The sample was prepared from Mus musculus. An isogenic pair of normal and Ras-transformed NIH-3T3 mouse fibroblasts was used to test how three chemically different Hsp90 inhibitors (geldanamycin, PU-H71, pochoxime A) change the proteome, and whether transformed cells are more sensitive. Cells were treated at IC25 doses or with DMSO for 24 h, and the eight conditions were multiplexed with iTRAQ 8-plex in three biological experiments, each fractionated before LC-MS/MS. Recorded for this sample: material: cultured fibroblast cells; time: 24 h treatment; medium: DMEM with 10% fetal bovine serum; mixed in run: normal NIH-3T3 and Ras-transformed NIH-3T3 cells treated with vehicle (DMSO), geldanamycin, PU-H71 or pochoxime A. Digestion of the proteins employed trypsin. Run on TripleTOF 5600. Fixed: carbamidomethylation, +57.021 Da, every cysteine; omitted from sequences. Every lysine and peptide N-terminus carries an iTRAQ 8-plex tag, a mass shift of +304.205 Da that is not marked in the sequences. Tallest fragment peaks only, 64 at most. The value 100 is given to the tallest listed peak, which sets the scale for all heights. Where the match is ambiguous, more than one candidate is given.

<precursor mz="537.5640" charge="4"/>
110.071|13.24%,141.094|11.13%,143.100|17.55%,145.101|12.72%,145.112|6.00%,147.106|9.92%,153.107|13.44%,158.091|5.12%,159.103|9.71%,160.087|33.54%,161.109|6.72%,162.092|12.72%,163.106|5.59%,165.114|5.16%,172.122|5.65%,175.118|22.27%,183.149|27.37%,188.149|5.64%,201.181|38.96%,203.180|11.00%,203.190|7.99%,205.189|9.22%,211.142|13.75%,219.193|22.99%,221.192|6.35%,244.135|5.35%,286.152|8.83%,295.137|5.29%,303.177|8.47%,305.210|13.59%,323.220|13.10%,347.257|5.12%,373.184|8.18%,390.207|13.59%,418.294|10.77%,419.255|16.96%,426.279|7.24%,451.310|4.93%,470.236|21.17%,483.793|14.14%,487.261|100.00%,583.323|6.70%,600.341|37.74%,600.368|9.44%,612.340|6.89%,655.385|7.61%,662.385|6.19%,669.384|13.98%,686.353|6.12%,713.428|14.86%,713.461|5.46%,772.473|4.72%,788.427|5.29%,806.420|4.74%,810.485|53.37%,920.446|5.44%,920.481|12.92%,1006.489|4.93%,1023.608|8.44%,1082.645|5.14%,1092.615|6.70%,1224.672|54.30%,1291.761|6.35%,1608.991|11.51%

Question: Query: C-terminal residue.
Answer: Arginine, R.

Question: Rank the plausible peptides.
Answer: {"NKDGSNLPILPSQR": "very high, 99%"}

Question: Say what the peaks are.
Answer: 487.261 = y4, 1224.672 = b6, 810.485 = y7, 600.341 = y5, 183.149 = LP-CO internal, 175.118 = y1, 470.236 = y4-NH3, 419.255 = b1, 713.428 = y6, 483.793 = b3²⁺, 669.384 = b7²⁺, 211.142 = LP internal, 305.210 = tag ion, 390.207 = y3, 286.152 = y2-NH3, 303.177 = y2, 1023.608 = b4, 373.184 = y3-NH3, 426.279 = b2²⁺, 583.323 = y5-NH3, 1092.615 = b5-H2O, 244.135 = y4²⁺, 158.091 = y1-NH3